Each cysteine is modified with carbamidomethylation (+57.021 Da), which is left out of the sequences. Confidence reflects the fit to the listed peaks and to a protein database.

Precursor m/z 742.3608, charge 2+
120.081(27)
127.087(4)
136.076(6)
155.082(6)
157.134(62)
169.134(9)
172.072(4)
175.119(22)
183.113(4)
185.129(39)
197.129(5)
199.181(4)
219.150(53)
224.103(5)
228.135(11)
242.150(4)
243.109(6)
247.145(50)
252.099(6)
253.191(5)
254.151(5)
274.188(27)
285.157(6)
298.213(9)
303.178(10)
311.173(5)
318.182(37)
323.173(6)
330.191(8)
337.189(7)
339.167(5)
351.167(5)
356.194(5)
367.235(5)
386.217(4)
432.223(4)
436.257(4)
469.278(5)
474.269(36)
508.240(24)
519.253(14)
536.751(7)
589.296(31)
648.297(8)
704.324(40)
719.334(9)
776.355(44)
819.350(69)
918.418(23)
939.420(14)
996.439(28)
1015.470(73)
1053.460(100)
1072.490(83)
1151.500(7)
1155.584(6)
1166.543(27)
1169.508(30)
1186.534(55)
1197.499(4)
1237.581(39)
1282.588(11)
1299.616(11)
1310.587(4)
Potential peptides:
1) FVALGGYGAESEAGR [near certain]
Modifications: none; Explained intensity: 40%; Cleavages seen: 12 of 14; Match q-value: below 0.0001; Species: Mycobacterium tuberculosis; Observed mass: 1482.707 Da
Matched peaks: imm F (120.081), imm Y (136.076), y1 (175.119), a2 (219.150), LGG internal (228.135), ALG internal (242.150), b2 (247.145), y3 (303.178), b3 (318.182), y7-H2O(2+) (351.167), y4 (432.223), y5 (519.253), y6 (648.297), y7 (719.334), y8 (776.355), y9 (939.420), y10 (996.439), y11 (1053.460), y12 (1166.543), y13 (1237.581)
Likely interfering peptide: ALLNGPVDDDAEVR, 2+, precursor 742.38. Ions: b2 (185.129), y2 (274.188), b3 (298.213), b5 (469.278), y4 (474.269), y5 (589.296), y6 (704.324), y7 (819.350), y8 (918.418), y9 (1015.470), y10 (1072.490), y11 (1186.534), y12 (1299.616)

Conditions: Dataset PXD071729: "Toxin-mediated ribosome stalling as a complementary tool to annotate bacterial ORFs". Sample from Mycobacterium tuberculosis H37Rv. Digestion was done with trypsin. Recorded on Orbitrap Eclipse.